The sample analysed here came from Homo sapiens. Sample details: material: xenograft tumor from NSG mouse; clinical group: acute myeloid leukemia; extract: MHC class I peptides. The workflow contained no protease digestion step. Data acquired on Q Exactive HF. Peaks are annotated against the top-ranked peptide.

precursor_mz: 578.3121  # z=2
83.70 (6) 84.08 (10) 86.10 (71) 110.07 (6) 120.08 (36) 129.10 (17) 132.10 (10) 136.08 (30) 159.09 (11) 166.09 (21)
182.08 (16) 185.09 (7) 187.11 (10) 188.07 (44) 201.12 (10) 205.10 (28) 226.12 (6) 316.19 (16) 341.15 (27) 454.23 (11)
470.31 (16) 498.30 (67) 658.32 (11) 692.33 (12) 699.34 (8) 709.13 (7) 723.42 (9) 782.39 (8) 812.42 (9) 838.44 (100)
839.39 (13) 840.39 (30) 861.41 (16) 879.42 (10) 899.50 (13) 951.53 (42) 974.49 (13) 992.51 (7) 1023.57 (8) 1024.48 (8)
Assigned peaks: 205.10 y1 +W, 658.32 y5, 498.30 b4, 723.42 b6 +PQ, 838.44 b7 +D, 951.53 b8 +L, 470.31 a4, 226.12 PQ internal, 341.15 PQD internal, 454.23 PQDL internal, 86.10 immonium L/I, 159.09 immonium W
Proposed peptide: RELVPQDLW, probability 0.99
Precursor mass error: +1.1 ppm; Share of listed intensity explained: 50%; Bond coverage: 4 of 8; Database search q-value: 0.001; Protein: Integrator complex subunit 10 (INTS10, Q9NVR2); Position in protein: 15-23; Precursor neutral mass: 1154.610 Da; Order not shown by the fragments: R1-V4, P5-Q6